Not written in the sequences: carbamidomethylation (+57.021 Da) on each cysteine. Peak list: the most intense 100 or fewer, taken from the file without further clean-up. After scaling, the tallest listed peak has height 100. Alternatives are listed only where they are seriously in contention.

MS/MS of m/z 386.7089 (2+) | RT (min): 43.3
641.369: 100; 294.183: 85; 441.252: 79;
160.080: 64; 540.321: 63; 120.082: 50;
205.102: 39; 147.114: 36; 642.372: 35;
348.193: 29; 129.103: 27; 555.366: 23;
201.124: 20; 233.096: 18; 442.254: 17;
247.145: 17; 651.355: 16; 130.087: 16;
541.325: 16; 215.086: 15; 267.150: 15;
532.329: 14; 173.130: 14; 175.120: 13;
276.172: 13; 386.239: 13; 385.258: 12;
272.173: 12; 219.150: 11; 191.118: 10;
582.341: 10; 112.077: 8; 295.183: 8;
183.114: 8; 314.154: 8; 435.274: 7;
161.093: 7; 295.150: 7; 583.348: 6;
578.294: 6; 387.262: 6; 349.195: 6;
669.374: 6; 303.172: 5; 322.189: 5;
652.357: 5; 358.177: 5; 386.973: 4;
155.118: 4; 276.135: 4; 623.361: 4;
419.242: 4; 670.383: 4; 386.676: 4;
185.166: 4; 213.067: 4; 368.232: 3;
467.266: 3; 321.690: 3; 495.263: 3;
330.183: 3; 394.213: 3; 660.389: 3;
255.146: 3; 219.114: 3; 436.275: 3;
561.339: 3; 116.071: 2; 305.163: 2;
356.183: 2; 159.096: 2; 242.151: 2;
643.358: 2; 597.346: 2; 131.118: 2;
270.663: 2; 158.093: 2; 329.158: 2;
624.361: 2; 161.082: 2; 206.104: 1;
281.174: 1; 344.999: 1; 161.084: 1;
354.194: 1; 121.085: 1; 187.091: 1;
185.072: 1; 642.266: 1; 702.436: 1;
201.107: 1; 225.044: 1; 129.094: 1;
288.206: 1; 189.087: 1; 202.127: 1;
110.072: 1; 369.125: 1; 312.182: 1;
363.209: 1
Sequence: MTVFFK, probability 0.98
Modified residues: none
Formula: C38H57N7O8S
Theoretical neutral mass: 771.3989 Da
Organism: Homo sapiens
Precursor neutral mass: 771.403 Da
Stretches of unproven order: none
Marked peaks: 120.082 immonium F | 121.085 immonium F isotope | 129.103 y1-H2O | 130.087 y1-NH3 | 147.114 y1 | 173.130 internal-TV-CO | 183.114 internal-TV-H2O | 201.124 internal-TV | 202.127 internal-TV isotope | 205.102 a2 | 206.104 a2 isotope | 215.086 b2-H2O | 219.150 internal-VF-CO | 233.096 b2 | 247.145 internal-VF | 270.663 y4++ | 276.172 y2-H2O | 294.183 y2 | 295.183 y2 isotope | 312.182 y5-H2O++ | 314.154 b3-H2O | 330.183 internal-TVF-H2O | 348.193 internal-TVF | 349.195 internal-TVF isotope | 394.213 internal-VFF | 441.252 y3 | 442.254 y3 isotope | 495.263 internal-TVFF | 540.321 y4 | 541.325 y4 isotope | 623.361 y5-H2O | 624.361 y5-H2O isotope | 641.369 y5 | 642.372 y5 isotope

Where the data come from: The sample under study is from Homo sapiens. For digestion, trypsin was used. Frag. method: HCD.